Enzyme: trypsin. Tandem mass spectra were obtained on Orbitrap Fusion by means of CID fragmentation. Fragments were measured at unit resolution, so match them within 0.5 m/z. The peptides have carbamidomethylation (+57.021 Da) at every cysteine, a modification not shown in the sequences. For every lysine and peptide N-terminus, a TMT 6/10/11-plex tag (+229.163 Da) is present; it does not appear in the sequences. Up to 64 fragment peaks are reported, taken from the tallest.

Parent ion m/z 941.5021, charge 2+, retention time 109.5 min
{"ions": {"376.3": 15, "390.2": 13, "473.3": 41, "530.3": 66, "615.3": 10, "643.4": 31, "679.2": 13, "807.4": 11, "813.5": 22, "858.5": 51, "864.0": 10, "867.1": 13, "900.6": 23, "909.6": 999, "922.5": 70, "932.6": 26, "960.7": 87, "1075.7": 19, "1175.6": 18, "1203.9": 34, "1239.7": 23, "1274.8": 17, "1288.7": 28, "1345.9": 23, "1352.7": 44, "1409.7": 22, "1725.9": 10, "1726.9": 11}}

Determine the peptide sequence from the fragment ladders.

The precursor at m/z 941.5021, charge 2+, has a neutral mass of 1880.990 Da.

Here is the y series, read from the C-terminus and starting from water plus a proton (19.018):
y1 376.3: +357.3 = K(+229.16)
y2 473.3: +97.0 = P
y3 530.3: +57.0 = G
y4 643.4: +113.1 = L/I
y6 813.5: +170.1 = a gap (could be A + V, or G + L/I, in either order)
y7 960.7: +147.2 = F
y(n) 1203.9: +243.2 = a gap (could be D + Q, or E + N, or G + W, or R + S, in either order)
y(n) 1345.9: +142.0 = maybe A + A
From the final y ion to the full peptide (MH+): 536.1 = a gap (could be C(+57.02) + F, or C(+57.02) + M(+15.99), after taking off the terminal +229.16, in either order)

b series, N-terminal end first, starting from the mass of a proton (1.007):
b1 390.2: +389.2 = C(+57.02) with the terminal +229.16
b(n) 807.4: +417.2 = a gap, not read here
b(n) 922.5: +115.1 = D
b(n) 1239.7: +317.2 = a gap (could be M + W, in either order)
b(n) 1352.7: +113.0 = L/I
b(n) 1409.7: +57.0 = G
Last b -> MH+ - H2O (whole peptide): 454.3 = a gap (could be K(+229.16) + P, in either order)

b 390.2 plus y 1345.9 differs from the neutral mass plus two protons by 146.9 = maybe F, or M(+15.99)
b 807.4 plus y 1203.9 differs from the neutral mass plus two protons by 128.3 = a gap (could be Q, or A + G, in either order)

The steps fix C{146.9}{142.0}{128.3}DF{170.1}LGPK, where a mass stands for residues that they leave open. Mass does not tell L from I, so L stands for either.

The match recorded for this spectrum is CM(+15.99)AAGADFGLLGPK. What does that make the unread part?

The gap of 146.9 is M(+15.99), calculated 147.035.
The gap of 142.0 is AA, calculated 142.074.
The gap of 128.3 is GA, calculated 128.059.
The gap of 170.1 is GL, calculated 170.106.
The peptide's calculated mass is 1880.989 Da.

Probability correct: 0.99
Identified fragments: 960.7 y7; 922.5 b7; 530.3 y3; 1352.7 b11; 473.3 y2; 1203.9 y10; 643.4 y4; 932.6 p-H2O^2; 1239.7 b10; 1345.9 y12; 1409.7 b12; 813.5 y6; 376.3 y1; 390.2 b1; 807.4 b6